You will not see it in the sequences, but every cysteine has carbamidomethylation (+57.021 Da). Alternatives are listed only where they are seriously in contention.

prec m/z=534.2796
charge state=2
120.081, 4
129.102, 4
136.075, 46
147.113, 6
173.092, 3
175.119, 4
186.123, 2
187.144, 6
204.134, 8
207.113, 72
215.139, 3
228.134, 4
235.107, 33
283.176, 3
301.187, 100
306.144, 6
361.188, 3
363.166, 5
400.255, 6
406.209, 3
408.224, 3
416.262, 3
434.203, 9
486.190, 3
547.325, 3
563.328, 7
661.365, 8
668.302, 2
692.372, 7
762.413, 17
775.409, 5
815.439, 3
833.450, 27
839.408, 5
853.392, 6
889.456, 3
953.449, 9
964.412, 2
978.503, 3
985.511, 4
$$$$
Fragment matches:
y1	147.113
y2	204.134
y3	301.187
y4	400.255
y5	547.325
y6	661.365
y7	762.413
y8	833.450
b2	235.107
b3	306.144
b6	668.302
y1-18	129.102
y2-18	186.123
y3-18	283.176
y8-18	815.439
y8-18(2+)	408.224
y9-18	978.503
a2	207.113
int(AT)	173.092
int(NFV)	361.188
int(TNF)	363.166
int(ATNF)	434.203
Imm-F	120.081
Imm-Y	136.075
Peptide call: AYATNFVPGK
Match confidence: high, 99%
Close rivals: none found
Modified residues: none
Calculated monoisotopic mass: 1066.5447 Da
Error: -0.1 ppm
Cleavages seen: 8 of 9
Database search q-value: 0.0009
Observed mass: 1066.545 Da
Order taken from the database: A1-Y2

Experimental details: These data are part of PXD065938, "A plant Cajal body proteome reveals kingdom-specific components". organism=Nicotiana benthamiana. Sample details: material: leaf nuclear fractions and isolated Cajal bodies; extract: fluorescence-activated sorted nuclei and particles, crosslink reversed; method: label-free, Orbitrap Exploris 480, top20 HCD; pooled peak list. Digestion of the proteins employed trypsin. The software merged each recognised isotope cluster into one peak at charge 1.